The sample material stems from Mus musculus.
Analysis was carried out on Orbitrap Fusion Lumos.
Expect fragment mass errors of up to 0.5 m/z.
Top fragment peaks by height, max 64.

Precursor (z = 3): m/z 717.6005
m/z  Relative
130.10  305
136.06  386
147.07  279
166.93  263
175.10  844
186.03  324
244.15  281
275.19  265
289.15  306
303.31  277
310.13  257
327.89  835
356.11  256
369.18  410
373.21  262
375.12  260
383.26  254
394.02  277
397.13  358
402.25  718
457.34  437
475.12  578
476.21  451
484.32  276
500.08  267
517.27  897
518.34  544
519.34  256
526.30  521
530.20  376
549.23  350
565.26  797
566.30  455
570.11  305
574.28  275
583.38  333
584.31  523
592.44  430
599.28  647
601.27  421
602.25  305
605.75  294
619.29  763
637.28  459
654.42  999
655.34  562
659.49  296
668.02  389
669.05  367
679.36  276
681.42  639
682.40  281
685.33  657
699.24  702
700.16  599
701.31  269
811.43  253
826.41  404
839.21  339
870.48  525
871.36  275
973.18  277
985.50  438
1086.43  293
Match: DSGHEES(+79.97)DQTDSEHDVQR, probability 0.90; or DSGHEESDQT(+79.97)DSEHDVQR, probability 0.05
Same sequence; the site is what is uncertain.
Modifications: phosphorylation on S7 | Theoretical neutral mass: 2149.7822 Da | Mass error: -1.2 ppm | Share of listed intensity explained: 30% | Protein: Protocadherin-19 (Pcdh19, Q80TF3) | Protein positions: 906-923 | Organism: Mus musculus | Observed mass: 2149.780 Da
Peak labels (first sequence):
175.10,y1 or a2
303.31,y2
397.13,b4
402.25,y3
484.32,b9-H3PO4++
517.27,y4
526.30,b5
592.44,b11-H3PO4++
654.42,y5
679.36,y17+++
685.33,precursor-H3PO4+++
826.41,b15-H3PO4++
870.48,y7
871.36,y7 iso1
985.50,y8
1086.43,y9